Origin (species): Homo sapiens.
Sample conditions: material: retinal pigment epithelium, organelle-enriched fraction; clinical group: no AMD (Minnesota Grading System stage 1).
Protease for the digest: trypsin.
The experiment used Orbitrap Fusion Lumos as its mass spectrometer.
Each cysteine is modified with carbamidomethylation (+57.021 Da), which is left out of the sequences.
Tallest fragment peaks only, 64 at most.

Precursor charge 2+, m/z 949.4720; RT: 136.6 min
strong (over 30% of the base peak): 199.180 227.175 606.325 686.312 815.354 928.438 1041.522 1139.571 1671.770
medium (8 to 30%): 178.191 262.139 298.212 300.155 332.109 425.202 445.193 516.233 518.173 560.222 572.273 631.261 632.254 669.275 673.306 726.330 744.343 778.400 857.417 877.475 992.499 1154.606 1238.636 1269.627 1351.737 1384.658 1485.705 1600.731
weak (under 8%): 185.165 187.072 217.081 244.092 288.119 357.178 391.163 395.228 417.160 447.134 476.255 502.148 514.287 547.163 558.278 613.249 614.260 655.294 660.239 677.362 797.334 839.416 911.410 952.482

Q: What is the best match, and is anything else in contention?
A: LLADTDDLILENFYDK
Reliability: 99%

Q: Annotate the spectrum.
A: a2 = 199.18; y7 = 928.44; b2 = 227.18; y8 = 1041.52; y14 = 1671.77; y6 = 815.35; y5 = 686.31; b7 = 744.34; y13 = 1600.73; y3 = 425.20; y11 = 1384.66; y10 = 1269.63; y9 = 1154.61; y12 = 1485.71; y4 = 572.27; y2 = 262.14; b8 = 857.42; b7-H2O = 726.33; b3 = 298.21; internal-LAD = 300.16; internal-TDDL = 445.19; internal-DTD = 332.11; internal-EN = 244.09; internal-DTDD = 447.13; y7-NH3 = 911.41; internal-LEN = 357.18; internal-DT = 217.08; b5 = 514.29; internal-ADT = 288.12; b4-H2O = 395.23; internal-ENF = 391.16; internal-AD = 187.07; b8-H2O = 839.42

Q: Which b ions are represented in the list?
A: b2, b3, b5, b7 and b8.

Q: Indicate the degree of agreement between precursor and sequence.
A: Computed m/z 949.4751, giving -3.3 ppm error.